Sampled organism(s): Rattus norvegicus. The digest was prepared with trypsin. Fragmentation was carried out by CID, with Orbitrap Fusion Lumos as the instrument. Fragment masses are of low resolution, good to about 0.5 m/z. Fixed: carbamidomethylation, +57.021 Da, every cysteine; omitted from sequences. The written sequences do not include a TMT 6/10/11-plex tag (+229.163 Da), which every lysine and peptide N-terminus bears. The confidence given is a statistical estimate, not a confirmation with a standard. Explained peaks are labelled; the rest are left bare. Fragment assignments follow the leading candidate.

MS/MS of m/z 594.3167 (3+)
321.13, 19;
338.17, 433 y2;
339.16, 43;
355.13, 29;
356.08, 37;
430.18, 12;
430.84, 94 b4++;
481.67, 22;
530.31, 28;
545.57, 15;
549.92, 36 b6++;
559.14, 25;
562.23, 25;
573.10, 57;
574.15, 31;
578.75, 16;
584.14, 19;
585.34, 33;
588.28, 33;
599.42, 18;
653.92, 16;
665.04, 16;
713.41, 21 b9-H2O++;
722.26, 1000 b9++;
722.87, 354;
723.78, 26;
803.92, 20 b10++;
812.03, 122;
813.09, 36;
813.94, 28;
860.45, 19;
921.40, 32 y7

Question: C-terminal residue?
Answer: R = arginine.

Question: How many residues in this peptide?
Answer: The peptide has 11 residues.

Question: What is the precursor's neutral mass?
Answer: Neutral mass = 3 × (m/z − 1.00728) = 1779.928 Da.

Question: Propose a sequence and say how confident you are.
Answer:
- ASKDTHVMDYR (confidence 99%)

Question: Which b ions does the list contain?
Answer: b4, b6, b9 and b10.

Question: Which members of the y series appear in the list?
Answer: y2 and y7.

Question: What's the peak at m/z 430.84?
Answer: m/z 430.84 corresponds to b4++, i.e. the first 4 residues (ASKD), charge 2+.

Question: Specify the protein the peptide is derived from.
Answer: Proteasome activator complex subunit 2 (Psme2, Q63798), residues 177 to 187; number of other genes with the same peptide: 1.